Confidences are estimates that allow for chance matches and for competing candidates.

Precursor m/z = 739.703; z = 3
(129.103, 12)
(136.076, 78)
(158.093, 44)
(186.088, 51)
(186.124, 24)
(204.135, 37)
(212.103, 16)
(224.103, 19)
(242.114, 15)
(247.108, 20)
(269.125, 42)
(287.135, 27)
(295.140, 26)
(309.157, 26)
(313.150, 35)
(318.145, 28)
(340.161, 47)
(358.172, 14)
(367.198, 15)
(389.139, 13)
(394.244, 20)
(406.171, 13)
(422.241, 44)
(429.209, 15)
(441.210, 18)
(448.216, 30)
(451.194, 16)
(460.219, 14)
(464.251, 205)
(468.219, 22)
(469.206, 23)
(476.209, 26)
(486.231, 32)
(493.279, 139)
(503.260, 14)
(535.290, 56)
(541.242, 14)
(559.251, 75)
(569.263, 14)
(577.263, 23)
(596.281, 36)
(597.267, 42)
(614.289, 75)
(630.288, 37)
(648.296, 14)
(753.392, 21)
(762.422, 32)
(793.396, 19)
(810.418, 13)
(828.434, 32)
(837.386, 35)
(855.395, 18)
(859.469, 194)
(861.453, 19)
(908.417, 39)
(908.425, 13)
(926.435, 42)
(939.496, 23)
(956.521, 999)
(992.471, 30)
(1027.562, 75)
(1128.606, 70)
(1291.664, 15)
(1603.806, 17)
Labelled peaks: y_2 (204.135) | y_3 (367.198) | y_4 (464.251) | y_5 (535.290) | y_7 (762.422) | y_8 (859.469) | y_9 (956.521) | y_10 (1027.562) | y_11 (1128.606) | y_12 (1291.664) | y_16 (1603.806) | b_2 (186.088) | b_3 (287.135) | b_4 (358.172) | b_6 (486.231) | b_7 (614.289) | b_10 (855.395) | b_11 (926.435) | y_1-18 (129.103) | y_2-18 (186.124) | y_9-17 (939.496) | b_3-18 (269.125) | b_4-18 (340.161) | b_6-18 (468.219) | b_6-17 (469.206) | b_7-18 (596.281) | b_7-17 (597.267) | b_10-18 (837.386) | b_11-18 (908.425) | a_2 (158.093) | internal PN (212.103) | internal PGS-18 (224.103) | internal PGS (242.114) | internal PPN (309.157) | internal PGSA (313.150) | internal PYG (318.145) | internal PPNL (422.241) | internal PPNLA (493.279) | internal PGSAYT (577.263) | imm(Y) (136.076)
Putative peptide: NATAGAQPGSAYTAPPNLAPYGK [0.99]
Mods: none
Elemental formula: C98H149N27O32
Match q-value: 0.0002

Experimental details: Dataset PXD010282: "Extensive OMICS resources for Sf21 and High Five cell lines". Species listed for the study: Spodoptera frugiperda and Trichoplusia ni. The peptides result from digestion with trypsin. The software merged each recognised isotope cluster into one peak at charge 1.